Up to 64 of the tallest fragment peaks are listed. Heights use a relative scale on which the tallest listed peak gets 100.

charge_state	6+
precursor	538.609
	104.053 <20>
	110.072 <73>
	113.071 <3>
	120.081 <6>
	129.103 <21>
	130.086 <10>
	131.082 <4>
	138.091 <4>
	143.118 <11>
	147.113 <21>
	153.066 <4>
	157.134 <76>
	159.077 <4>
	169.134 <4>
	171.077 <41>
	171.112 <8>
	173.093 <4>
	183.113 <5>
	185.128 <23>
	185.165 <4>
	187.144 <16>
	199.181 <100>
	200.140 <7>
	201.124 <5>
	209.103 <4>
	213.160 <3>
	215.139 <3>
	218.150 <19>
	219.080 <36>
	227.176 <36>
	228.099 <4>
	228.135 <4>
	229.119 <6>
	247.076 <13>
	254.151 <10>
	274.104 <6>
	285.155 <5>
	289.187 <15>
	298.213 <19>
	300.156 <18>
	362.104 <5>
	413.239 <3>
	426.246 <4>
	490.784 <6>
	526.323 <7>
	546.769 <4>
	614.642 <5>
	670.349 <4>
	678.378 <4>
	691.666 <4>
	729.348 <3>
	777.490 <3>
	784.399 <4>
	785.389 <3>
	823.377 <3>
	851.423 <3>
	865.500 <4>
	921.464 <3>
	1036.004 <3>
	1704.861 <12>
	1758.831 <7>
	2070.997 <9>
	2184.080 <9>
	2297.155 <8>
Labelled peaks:
  147.11 y1
  218.15 y2
  289.19 y3
  426.25 y4
  490.78 y9^2+
  670.35 y12^2+
  784.40 y14^2+
  1704.86 y15
  921.46 y16^2+
  614.64 y16^3+
  2071.00 y18
  1036.00 y18^2+
  2184.08 y19
  2297.16 y20
  227.18 b2
  298.21 b3
  526.32 b5
  129.10 y1-H2O
  130.09 y1-NH3
  200.14 y2-H2O
  201.12 y2-NH3
  199.18 a2
  131.08 GT-CO internal
  157.13 IA-CO internal
  159.08 GT internal
  185.13 IA internal
  187.14 TL-CO internal
  209.10 HA internal
  215.14 TL internal
  219.08 DM-CO internal
  228.14 LN internal
  229.12 ID internal
  247.08 DM internal
  274.10 DGT internal
  300.16 AID internal
  362.10 DMD internal
  413.24 IAID internal
  104.05 immonium M
  110.07 immonium H
Peptide: LIAIDMDGTLLNDHHEVTEEVRDALHAAK
How sure: 0.99
Monoisotopic mass: 3225.6088 Da
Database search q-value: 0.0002
Source protein: Putative phosphatase YxeH (yxeH, P54947)
Position in protein: 4-32
Organism: Bacillus subtilis
Neutral mass: 3225.610 Da

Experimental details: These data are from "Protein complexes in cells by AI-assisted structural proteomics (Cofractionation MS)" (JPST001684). Sample species: Bacillus subtilis subsp. subtilis str. 168. Experimental condition: strain: 168. Peptides were produced with trypsin as the protease. Spectra were acquired on Q Exactive.